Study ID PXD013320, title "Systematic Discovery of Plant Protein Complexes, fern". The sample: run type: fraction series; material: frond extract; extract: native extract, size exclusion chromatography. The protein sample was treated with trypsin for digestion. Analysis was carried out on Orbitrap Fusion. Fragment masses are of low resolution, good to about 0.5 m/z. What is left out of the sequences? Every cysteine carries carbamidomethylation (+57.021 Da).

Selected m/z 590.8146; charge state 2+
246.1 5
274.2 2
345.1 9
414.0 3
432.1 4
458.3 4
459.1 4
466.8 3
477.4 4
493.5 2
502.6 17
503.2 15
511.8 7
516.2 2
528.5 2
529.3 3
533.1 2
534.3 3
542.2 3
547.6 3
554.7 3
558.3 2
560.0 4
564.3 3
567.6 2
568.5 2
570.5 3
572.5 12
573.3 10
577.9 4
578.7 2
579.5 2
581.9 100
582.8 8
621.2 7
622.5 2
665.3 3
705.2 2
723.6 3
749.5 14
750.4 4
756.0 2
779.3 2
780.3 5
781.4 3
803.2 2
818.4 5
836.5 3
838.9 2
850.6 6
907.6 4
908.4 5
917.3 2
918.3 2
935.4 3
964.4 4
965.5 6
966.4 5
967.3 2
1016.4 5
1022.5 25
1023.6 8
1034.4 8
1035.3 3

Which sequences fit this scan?
SADGTQYIVVK (very high, 99%)

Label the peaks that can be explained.
274.2 (b_3); 345.1 (y_3); 414.0 (b_5-H2O); 432.1 (b_5); 458.3 (y_4); 502.6 (y_9-H2O^2+); 542.2 (b_6-H2O); 581.9 (prec-H2O^2+); 705.2 (b_7-H2O); 749.5 (y_6); 750.4 (y_6 iso1); 818.4 (b_8-H2O); 836.5 (b_8); 918.3 (b_9-NH3); 935.4 (b_9); 1016.4 (b_10-H2O); 1022.5 (y_9); 1023.6 (y_9 iso1); 1034.4 (b_10); 1035.3 (b_10 iso1)

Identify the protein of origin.
20 kDa chaperonin, chloroplastic (KP509_13G021600, A0A8T2TDX6), residues 228 to 238; the same sequence is also encoded elsewhere (other genes: 1).